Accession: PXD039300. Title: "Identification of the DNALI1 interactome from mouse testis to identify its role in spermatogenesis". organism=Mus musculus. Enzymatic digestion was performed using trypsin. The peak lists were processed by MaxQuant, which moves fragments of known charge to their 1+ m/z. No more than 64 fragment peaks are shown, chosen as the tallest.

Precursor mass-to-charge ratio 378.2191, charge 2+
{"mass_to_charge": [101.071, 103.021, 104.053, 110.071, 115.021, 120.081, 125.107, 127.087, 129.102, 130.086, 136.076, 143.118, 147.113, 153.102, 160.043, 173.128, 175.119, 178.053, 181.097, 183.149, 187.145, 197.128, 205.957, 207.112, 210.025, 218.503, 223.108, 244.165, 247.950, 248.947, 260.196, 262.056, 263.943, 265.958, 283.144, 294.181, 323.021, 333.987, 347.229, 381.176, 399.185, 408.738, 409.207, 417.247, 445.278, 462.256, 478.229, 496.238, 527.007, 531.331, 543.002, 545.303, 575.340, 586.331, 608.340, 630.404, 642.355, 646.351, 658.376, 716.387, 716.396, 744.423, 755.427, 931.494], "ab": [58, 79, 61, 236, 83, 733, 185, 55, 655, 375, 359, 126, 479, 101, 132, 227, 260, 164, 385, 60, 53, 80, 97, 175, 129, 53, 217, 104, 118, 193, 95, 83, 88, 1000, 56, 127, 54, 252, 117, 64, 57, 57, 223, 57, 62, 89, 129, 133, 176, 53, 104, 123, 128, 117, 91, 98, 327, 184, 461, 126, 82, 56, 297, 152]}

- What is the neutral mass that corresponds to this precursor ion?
  Applying (m/z − 1.00728) × 2 yields 754.424 Da.

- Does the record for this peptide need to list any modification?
  No modifications to list.

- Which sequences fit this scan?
  1. PPVDVTK (prob. 95%)

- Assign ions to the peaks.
  129.102,y1-H2O
147.113,y1
658.376,y6
130.086,y1-NH3
755.427,precursor
409.207,b4
294.181,b3
347.229,y3
462.256,y4

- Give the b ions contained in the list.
  b3 and b4.

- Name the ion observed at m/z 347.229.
  Ion: y3. m/z: 347.229. Corresponds to the last 3 residues (VTK), charge 1+.

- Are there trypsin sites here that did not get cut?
  There are none.